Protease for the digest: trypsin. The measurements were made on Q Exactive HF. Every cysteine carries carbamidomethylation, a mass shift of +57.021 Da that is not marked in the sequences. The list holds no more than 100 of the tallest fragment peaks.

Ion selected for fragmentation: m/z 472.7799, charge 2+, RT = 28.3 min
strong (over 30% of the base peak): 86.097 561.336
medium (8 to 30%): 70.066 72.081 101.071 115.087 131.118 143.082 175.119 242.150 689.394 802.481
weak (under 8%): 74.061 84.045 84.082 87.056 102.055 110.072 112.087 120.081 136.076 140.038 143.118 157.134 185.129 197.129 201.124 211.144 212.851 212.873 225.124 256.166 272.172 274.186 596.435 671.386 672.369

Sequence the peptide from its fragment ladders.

Taking the precursor at m/z 472.7799 with its charge of 2+, we get a neutral mass of 943.545 Da.

The y series goes from the C-terminus, and its starting value is water plus a proton (19.018):
y1 175.119: +156.101 = R
y2 274.186: +99.067 = V
y? 561.336: +287.150 = tentatively M + R, order unknown
y? 689.394: +128.058 = Q
y? 802.481: +113.087 = L/I
From the last y ion up to MH+: 142.07 = tentatively A + A

The b ions, taken from the N-terminus, build up from a proton (1.007):
b2 143.082: +142.075 = tentatively A + A
b3 256.166: +113.084 = L/I

That gives <gap 142.075>LQ<gap 287.150>VR; these steps do not settle the rest. L stands for leucine or isoleucine, which have the same mass.

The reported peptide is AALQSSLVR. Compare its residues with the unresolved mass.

142.075 Da is AA, whose residues add up to 142.074.
287.150 Da is SSL, whose residues add up to 287.148.
Its calculated mass is 943.545 Da, and the precursor gives 943.545.

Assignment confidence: 99%
Explained peaks: imm. V 72.081, imm. Q-NH3 84.045, imm. L/I 86.097, imm. Q 101.071, imm. R-NH3 112.087, a2 115.087, b2 143.082, internal AL-CO 157.134, y1 175.119, internal AL 185.129, internal SL 201.124, internal LQ 242.150, b3 256.166, y2 274.186, y5 561.336, y6-H2O 671.386, y6-NH3 672.369, y6 689.394, y7 802.481